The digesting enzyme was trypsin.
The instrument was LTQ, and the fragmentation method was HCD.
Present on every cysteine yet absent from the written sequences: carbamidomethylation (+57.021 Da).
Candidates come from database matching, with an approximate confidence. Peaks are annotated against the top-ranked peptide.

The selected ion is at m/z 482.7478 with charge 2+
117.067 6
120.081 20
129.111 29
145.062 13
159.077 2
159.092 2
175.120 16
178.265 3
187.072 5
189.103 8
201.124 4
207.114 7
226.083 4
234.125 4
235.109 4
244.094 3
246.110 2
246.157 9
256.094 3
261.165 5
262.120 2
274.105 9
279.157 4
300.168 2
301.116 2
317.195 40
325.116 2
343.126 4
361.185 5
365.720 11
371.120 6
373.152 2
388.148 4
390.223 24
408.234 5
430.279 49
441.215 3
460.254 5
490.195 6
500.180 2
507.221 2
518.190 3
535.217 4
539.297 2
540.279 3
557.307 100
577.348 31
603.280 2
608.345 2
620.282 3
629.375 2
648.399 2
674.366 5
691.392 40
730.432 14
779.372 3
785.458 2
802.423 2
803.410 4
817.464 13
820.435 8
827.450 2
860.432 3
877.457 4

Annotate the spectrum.
175.120 y1, 246.157 y2, 317.195 y3, 430.279 y4, 577.348 y5, 691.392 y6, 820.435 y7, 877.457 y8, 145.062 b2, 274.105 b3, 388.148 b4, 535.217 b5, 300.168 y3-NH3, 674.366 y6-NH3, 802.423 y7-H2O, 803.410 y7-NH3, 860.432 y8-NH3, 256.094 b3-H2O, 371.120 b4-NH3, 518.190 b5-NH3, 117.067 a2, 246.110 a3, 507.221 a5, 159.077 GE-CO internal, 187.072 GE internal, 226.083 EN-H2O internal, 234.125 NF-CO internal, 244.094 EN internal, 262.120 NF internal, 301.116 GEN internal, 120.081 imm(F)

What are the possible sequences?
1. SGENFIAAR [99%]

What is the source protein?
Probable O-acetylhomoserine sulfhydrylase protein (RHE_CH01577, Q2K9V7), residues 101 to 109.

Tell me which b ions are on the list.
b2, b3, b4 and b5.

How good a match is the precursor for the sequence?
The mass error is +3.8 ppm, as the calculated m/z is 482.7460.

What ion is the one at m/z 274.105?
The ion observed at m/z 274.105 is b3. It represents the first 3 residues (SGE), charge 1+.